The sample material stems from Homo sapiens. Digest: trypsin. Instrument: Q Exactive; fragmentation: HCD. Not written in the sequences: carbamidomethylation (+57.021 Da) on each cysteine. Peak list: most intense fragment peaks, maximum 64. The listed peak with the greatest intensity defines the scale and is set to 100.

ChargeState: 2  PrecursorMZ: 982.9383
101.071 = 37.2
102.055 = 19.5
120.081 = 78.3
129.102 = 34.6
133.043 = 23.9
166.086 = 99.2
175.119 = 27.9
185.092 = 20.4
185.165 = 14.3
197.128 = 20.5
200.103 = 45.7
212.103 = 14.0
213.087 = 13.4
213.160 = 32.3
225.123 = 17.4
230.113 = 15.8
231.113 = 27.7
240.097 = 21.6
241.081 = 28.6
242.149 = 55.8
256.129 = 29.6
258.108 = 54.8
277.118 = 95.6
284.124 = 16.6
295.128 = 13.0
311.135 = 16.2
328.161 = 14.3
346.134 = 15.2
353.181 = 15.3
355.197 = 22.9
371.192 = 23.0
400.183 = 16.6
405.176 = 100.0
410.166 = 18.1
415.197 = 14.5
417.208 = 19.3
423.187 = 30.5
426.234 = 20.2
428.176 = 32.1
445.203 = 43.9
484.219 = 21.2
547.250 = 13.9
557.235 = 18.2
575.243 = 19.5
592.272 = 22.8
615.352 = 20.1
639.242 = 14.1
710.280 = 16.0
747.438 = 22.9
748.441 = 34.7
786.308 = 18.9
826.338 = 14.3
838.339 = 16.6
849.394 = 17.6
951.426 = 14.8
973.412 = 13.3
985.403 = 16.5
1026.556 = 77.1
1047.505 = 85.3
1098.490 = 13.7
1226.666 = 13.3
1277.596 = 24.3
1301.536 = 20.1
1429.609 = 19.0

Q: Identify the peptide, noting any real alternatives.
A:
1. GSSNVFSM(ox)FEQAQIQEF: very strong

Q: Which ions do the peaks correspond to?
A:
- y1, 166.086
- y2, 295.128
- y3, 423.187
- b4, 346.134
- b5, 445.203
- b6, 592.272
- b8, 826.338
- b9, 973.412
- b12, 1301.536
- b13, 1429.609
- y2-H2O, 277.118
- y3-H2O, 405.176
- b5-NH3, 428.176
- b6-NH3, 575.243
- a5, 417.208
- internal QAQ, 328.161
- internal IQE-H2O, 353.181
- internal IQE, 371.192
- imm(Q), 101.071
- imm(E), 102.055
- imm(F), 120.081

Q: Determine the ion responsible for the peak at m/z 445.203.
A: The signal at m/z 445.203 corresponds to b5, namely the first 5 residues (GSSNV), charge 1+.

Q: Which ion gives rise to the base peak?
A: m/z 405.176 is due to y3-H2O, that is, the last 3 residues (QEF), charge 1+ after loss of water.

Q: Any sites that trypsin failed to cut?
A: Zero.

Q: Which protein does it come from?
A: Myosin regulatory light chain 2, atrial isoform (MYL7, Q01449), residues 21 to 37.